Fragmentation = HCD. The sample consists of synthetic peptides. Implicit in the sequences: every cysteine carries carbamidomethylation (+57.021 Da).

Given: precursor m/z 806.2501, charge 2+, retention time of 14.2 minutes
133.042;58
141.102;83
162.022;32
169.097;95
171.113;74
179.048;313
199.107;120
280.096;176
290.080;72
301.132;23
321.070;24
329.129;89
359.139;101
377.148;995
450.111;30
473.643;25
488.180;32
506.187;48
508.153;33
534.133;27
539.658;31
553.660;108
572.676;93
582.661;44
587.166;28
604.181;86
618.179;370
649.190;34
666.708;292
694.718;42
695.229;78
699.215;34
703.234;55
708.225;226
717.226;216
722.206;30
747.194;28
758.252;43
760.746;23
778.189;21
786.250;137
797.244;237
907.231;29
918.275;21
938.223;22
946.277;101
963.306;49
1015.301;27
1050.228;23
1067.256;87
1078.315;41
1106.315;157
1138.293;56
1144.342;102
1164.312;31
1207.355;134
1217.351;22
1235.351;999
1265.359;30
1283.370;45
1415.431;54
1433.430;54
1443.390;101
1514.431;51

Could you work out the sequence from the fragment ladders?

Precursor neutral mass is 1610.486 Da (m/z 806.2501, charge state 2+).

y series read C-terminus first; origin at water plus a proton (19.018):
y1 179.048: +160.030 = C(+57.02)
y2 280.096: +101.048 = T
y3 377.148: +97.052 = P
y4 506.187: +129.039 = E
y? 963.306: +457.119 = unidentified residues
y? 1283.370: +320.064 = a mass that would fit C(+57.02) + C(+57.02)
y? 1443.390: +160.020 = C(+57.02)
y? 1514.431: +71.041 = A
Whole peptide (MH+) minus the last y ion: 97.06 = P

b series | from N-terminus | start H+ (1.007):
b2 169.097: +168.090 = possibly A + P
b3 329.129: +160.032 = C(+57.02)
b5 649.190: +320.061 = a mass that would fit C(+57.02) + C(+57.02)
b6 786.250: +137.060 = H
b7 946.277: +160.027 = C(+57.02)
b8 1106.315: +160.038 = C(+57.02)
b9 1235.351: +129.036 = E
The whole peptide (MH+ - H2O) lies 358.13 above the last b ion, matching unidentified residues

Together the steps give PAC{320.061}HCCEPTC, with each open stretch written as its mass.

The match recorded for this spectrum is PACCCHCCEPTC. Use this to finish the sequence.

C(cam)C(cam) accounts for the 320.061 gap (calc. 320.061).
Peptide mass: 1610.486 Da (calculated).

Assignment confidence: secure, 99%
Assigned peaks:
133.042	C(cam) immonium
141.102	a2
169.097	b2
171.113	internal PT-CO
179.048	y1
199.107	internal PT
280.096	y2
290.080	internal CE
301.132	a3
321.070	internal CC
329.129	b3
359.139	y3-H2O
377.148	y3
450.111	internal CCE
473.643	b7²⁺
488.180	y4-H2O
506.187	y4
553.660	b8²⁺
587.166	internal HCCE
618.179	b9²⁺
649.190	b5
666.708	b10²⁺
708.225	b11-H2O²⁺
717.226	b11²⁺
722.206	y10²⁺
758.252	a6
786.250	b6
797.244	p-H2O²⁺
946.277	b7
963.306	y7
1078.315	a8
1106.315	b8
1207.355	a9
1217.351	b9-H2O
1235.351	b9
1265.359	y9-H2O
1283.370	y9
1415.431	b11-H2O
1433.430	b11
1443.390	y10
1514.431	y11